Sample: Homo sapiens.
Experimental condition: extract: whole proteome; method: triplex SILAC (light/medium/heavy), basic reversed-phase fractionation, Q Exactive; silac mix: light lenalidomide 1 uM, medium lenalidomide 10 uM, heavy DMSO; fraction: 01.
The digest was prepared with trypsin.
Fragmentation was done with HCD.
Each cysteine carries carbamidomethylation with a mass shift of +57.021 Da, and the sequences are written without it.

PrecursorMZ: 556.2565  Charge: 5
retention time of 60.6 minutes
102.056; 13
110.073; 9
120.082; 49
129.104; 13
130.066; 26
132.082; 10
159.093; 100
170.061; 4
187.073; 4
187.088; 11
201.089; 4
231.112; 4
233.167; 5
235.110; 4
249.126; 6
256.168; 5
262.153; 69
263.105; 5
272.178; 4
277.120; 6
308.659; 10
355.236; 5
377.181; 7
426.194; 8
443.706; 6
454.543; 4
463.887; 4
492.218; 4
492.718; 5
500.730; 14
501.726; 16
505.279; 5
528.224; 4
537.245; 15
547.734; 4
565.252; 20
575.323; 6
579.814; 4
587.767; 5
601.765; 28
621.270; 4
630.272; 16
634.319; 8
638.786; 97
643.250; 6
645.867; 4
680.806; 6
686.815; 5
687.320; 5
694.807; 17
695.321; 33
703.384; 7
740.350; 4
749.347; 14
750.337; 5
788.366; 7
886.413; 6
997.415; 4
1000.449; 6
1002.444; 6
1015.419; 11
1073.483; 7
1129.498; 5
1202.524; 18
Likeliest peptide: VKHEMDFDAEWLFENHDEKDSR - confident
Error: +9.8 ppm; From protein: Activity-dependent neuroprotector homeobox protein (ADNP, Q9H2P0); Protein positions: 834-855; Organism: Homo sapiens
Identified fragments:
immonium W	159.093
y10(2+)	638.786
y2	262.153
immonium F	120.082
y11(2+)	695.321
b10(2+)	601.765
y9(2+)	565.252
b10	1202.524
b11(2+)	694.807
y10-NH3(2+)	630.272
b8(2+)	501.726
b9(2+)	537.245
y6	749.347
y8(2+)	500.730
immonium E	102.056
y5-H2O(2+)	308.659
immonium H	110.073
y5	634.319
y10(3+)	426.194
y12(2+)	788.366
y3	377.181
b9	1073.483
y7(2+)	443.706
y7	886.413
internal FE-CO	249.126
b8	1002.444
y8	1000.449
internal FE	277.120
y11-NH3(2+) 13C	687.320
y4	505.279
y11-NH3(2+)	686.815
internal DF	263.105
y9	1129.498
b8-H2O(2+)	492.718
internal FENH	528.224
b6	740.350
internal AE	201.089
y8-NH3(2+)	492.218
y11(3+)	463.887
internal DF-CO	235.110
internal DA	187.073